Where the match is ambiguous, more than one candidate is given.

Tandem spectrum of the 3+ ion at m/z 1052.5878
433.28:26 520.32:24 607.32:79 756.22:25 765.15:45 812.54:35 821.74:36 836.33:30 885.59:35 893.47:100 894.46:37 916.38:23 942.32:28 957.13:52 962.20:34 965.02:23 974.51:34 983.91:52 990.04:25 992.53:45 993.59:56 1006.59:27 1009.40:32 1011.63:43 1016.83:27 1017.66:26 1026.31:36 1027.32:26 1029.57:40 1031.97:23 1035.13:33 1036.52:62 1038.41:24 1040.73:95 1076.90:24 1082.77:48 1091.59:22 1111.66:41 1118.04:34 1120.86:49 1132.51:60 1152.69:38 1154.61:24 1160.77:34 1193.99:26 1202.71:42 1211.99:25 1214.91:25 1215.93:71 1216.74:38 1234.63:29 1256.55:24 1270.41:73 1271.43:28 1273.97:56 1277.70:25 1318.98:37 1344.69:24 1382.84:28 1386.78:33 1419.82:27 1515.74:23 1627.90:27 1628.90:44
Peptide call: LQDVFNTVGADIIQLPQIVVVGTQSSGK(+229.16), confident, 99%
Mods: a TMT 6/10/11-plex tag on K28
Molecular formula: C138[13C]4H236N35[15N]O44
Theoretical neutral mass: 3154.7441 Da
Error: -0.8 ppm
Intensity explained: 38%
Bonds covered: 14 of 27
Protein: Dynamin-1-like protein (DNM1L, O00429)
Protein's organism: Homo sapiens
Order not shown by the fragments: L1-F5, N6-G9, A10-I12, P16-I18, T23-Q24, G27-K28
Peak identities: 433.28 (y2); 520.32 (y3); 607.32 (y4); 765.15 (y13(2+)); 821.74 (y14(2+)); 836.33 (y6); 885.59 (y15(2+)); 893.47 (y7); 894.46 (y7 iso1); 942.32 (y16(2+)); 974.51 (b9); 983.91 (b18(2+)); 990.04 (y17-NH3(2+) or y17-H2O(2+)); 992.53 (y8); 1082.77 (b20(2+)); 1091.59 (y9); 1132.51 (b21(2+)); 1160.77 (b22(2+)); 1256.55 (b12-NH3); 1277.70 (y23(2+)); 1318.98 (b25(2+)); 1386.78 (b13); 1627.90 (b15)

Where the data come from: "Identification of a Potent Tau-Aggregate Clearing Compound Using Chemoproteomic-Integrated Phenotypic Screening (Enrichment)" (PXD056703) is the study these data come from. Species sampled: Homo sapiens. Chemoproteomic target identification for a tau-aggregate clearing compound: SH-SY5Y cells were treated with photoaffinity/alkyne probe compounds with or without excess competitor compound, and probe-labelled proteins were enriched and quantified by TMT multiplexing. The study aims to find the protein targets (e.g. ER thioredoxin-domain proteins) that mediate tau aggregate clearance. Sample details: strain: SH-SY5Y; material: cell lysate; extract: streptavidin enrichment of probe-labelled proteins. The protease here was trypsin. Instrument: Orbitrap Fusion Lumos, CID. Fragments were measured at unit resolution, so match them within 0.5 m/z.